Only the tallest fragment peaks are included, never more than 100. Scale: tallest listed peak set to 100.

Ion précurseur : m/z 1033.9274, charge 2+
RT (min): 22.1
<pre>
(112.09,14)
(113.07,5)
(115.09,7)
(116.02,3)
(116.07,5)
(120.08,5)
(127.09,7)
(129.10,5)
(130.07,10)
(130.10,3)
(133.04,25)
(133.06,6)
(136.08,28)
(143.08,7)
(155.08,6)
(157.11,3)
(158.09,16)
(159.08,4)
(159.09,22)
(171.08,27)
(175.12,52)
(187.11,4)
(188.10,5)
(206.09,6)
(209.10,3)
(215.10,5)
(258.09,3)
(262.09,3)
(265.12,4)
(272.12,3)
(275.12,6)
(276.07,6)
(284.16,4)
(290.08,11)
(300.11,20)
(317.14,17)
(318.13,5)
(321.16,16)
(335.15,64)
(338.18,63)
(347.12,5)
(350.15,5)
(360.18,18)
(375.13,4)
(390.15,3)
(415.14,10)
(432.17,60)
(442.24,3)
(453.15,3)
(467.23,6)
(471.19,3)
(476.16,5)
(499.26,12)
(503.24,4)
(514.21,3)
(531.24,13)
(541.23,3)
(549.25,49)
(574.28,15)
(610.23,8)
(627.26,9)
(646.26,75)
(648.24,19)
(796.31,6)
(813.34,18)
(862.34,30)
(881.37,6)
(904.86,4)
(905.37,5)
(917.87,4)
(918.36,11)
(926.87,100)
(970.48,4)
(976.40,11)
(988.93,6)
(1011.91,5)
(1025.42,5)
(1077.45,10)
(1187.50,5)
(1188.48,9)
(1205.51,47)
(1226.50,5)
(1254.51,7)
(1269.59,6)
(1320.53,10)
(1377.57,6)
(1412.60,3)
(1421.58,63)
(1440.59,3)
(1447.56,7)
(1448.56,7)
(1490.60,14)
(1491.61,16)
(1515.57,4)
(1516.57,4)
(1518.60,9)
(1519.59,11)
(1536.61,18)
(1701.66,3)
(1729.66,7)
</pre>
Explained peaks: 175.12 -> y1 +R | 338.18 -> y2 +Y | 467.23 -> y3 +E | 627.26 -> y4 +C[Carbamidomethyl] | 813.34 -> y5 +W | 976.40 -> y6 +Y | 1077.45 -> y7 +T | 1205.51 -> y8 +Q | 1320.53 -> y9 +D | 1421.58 -> y10 +T | 1536.61 -> y11 +N[Deamidated] | 926.87 -> y13++ +C[Carbamidomethyl]R | 215.10 -> b2 +VD | 375.13 -> b3 +C[Carbamidomethyl] | 531.24 -> b4 +R | 646.26 -> b5 +N[Deamidated] | 862.34 -> b7 +TD | 1254.51 -> b10 +QTY | 1440.59 -> b11 +W | 1729.66 -> b13 +C[Carbamidomethyl]E | 157.11 -> y1-H2O | 158.09 -> y1-NH3 | 321.16 -> y2-NH3 | 610.23 -> y4-NH3 | 796.31 -> y5-NH3 | 1187.50 -> y8-H2O | 1188.48 -> y8-NH3 | 1518.60 -> y11-H2O | 1519.59 -> y11-NH3 | 917.87 -> y13-H2O++ | 918.36 -> y13-NH3++ | 514.21 -> b4-NH3 | 187.11 -> a2 | 503.24 -> a4 | 1412.60 -> a11 | 1701.66 -> a13 | 1025.42 -> precursor-NH3++ | 262.09 -> C[Carbamidomethyl]E-CO internal | 265.12 -> TY internal | 276.07 -> DC[Carbamidomethyl] internal | 290.08 -> C[Carbamidomethyl]E internal | 317.14 -> C[Carbamidomethyl]R internal | 347.12 -> WC[Carbamidomethyl] internal | 350.15 -> YW internal | 432.17 -> DC[Carbamidomethyl]R internal | 453.15 -> C[Carbamidomethyl]EY internal | 476.16 -> WC[Carbamidomethyl]E internal | 112.09 -> immonium R-NH3 | 133.04 -> immonium C(cam) | 136.08 -> immonium Y | 159.09 -> immonium W
Top hit: VDC[Carbamidomethyl]RN[Deamidated]TDQTYWC[Carbamidomethyl]EYR (secure, 99%)
Modified residues: carbamidomethylation on C3, deamidation on N5 and carbamidomethylation on C12
Precursor mass error: +7.0 ppm
Matched intensity: 66%
From protein: Fibroblast growth factor-binding protein 2 (FGFBP2, Q9BYJ0)
Organism: Homo sapiens
Observed mass: 2065.840 Da
Order taken from the database: V1-D2

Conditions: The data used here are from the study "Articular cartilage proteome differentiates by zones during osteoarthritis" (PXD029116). The sample comes from Homo sapiens. Proteomes of human articular cartilage were compared between superficial, middle and deep zones. Cartilage came from osteoarthritis patients and from normal donors. The design supports zone comparisons within the cartilage. Experimental condition: material: articular cartilage; extract: deep zone. Enzymatic digestion was performed using trypsin. The measurements were made on Q Exactive.